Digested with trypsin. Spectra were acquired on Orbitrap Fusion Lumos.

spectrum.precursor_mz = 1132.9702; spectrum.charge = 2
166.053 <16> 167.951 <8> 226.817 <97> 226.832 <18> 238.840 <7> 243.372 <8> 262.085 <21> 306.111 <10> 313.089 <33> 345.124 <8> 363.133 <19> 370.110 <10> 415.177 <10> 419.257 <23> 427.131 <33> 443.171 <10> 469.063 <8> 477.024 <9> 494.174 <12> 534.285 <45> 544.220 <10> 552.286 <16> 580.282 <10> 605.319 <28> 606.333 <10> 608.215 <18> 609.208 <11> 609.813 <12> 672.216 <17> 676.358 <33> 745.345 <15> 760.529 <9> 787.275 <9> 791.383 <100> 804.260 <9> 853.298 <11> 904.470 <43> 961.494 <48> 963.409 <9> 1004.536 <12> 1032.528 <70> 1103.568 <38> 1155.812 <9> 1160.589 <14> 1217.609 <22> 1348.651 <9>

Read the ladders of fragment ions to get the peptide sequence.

A neutral mass of 2263.926 Da follows from the precursor at m/z 1132.9702 with charge 2+.

y series from the C-terminal end, starting value H2O + H+ (19.018):
y1 166.053: +147.035 = M(+15.99)
y2 313.089: +147.036 = M(+15.99)
y3 370.110: +57.021 = G
y4 427.131: +57.021 = G
y(n) 672.216: +245.085 = a gap, perhaps M + N
Taking the last y ion from MH+ leaves 1592.72 = an unresolved gap

b fragments, read from the N-terminus, starting with one proton (1.007):
b1 419.257: +418.250 = N with the terminal +304.21
b2 534.285: +115.028 = D
b3 605.319: +71.034 = A
b4 676.358: +71.039 = A
b5 791.383: +115.025 = D
b6 904.470: +113.087 = L/I
b7 961.494: +57.024 = G
b8 1032.528: +71.034 = A
b9 1103.568: +71.040 = A
b10 1160.589: +57.021 = G
b11 1217.609: +57.020 = G
b12 1348.651: +131.042 = M

Across the two ladders, b 1348.651 to the complement of y 672.216: 245.07 = a gap, perhaps M + N

So far the sequence reads (tmtpro)-NDAADLGAAGGM[245.07 Da][245.085 Da]GGM(ox)M(ox), with masses in place of the unread parts. Leu and Ile weigh the same, so both are written L.

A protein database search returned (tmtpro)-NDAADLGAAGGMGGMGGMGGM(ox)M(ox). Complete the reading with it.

245.07 = GGM (calculated 245.083)
245.085 = GGM (calculated 245.083)
The whole peptide comes to 2263.932 Da, against 2263.926 measured.

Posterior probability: 0.99
Fragment assignments:
y1+	166.053
y2+	313.089
y3+	370.110
y4+	427.131
y7+	672.216
b1+	419.257
b2+	534.285
b3+	605.319
b4+	676.358
b5+	791.383
b6+	904.470
b7+	961.494
b8+	1032.528
b9+	1103.568
b10+	1160.589
b11+	1217.609
b12+	1348.651
y3-CH4SO+	306.111
y4-CH4SO+	363.133
y5-CH4SO+	494.174
y7-CH4SO+	608.215
y10-CH4SO+	853.298
a8+	1004.536
GGM(ox) internal	262.085